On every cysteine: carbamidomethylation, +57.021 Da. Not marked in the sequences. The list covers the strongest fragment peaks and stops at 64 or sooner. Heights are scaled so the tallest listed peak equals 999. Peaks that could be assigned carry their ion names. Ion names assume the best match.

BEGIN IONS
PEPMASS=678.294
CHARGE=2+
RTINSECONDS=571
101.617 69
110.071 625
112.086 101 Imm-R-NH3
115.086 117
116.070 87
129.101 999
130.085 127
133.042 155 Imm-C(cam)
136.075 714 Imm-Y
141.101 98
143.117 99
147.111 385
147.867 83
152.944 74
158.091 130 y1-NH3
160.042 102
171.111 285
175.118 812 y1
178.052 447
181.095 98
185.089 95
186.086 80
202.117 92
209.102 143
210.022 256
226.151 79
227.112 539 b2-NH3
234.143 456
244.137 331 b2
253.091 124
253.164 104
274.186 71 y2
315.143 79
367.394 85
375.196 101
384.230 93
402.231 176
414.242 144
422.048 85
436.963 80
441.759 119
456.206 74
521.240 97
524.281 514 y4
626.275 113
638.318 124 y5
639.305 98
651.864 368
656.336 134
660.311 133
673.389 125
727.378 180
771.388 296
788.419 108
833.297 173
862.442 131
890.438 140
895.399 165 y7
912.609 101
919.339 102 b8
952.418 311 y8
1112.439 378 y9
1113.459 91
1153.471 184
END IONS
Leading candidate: SRCGPCNSYVR (very strong, 99%)
Modified residues: only the fixed ones
Theoretical neutral mass: 1354.5870 Da
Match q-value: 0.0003
Measured neutral mass: 1354.573 Da

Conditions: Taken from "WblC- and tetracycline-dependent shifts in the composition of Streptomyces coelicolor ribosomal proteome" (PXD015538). Biological source: Streptomyces coelicolor A3(2). Conditions of this sample: strain: A3(2); material: 70S ribosome fraction; genotype: wild type; treatment: untreated. Enzyme used for proteolysis: trypsin. Spectra from Q Exactive, fragmentation method HCD.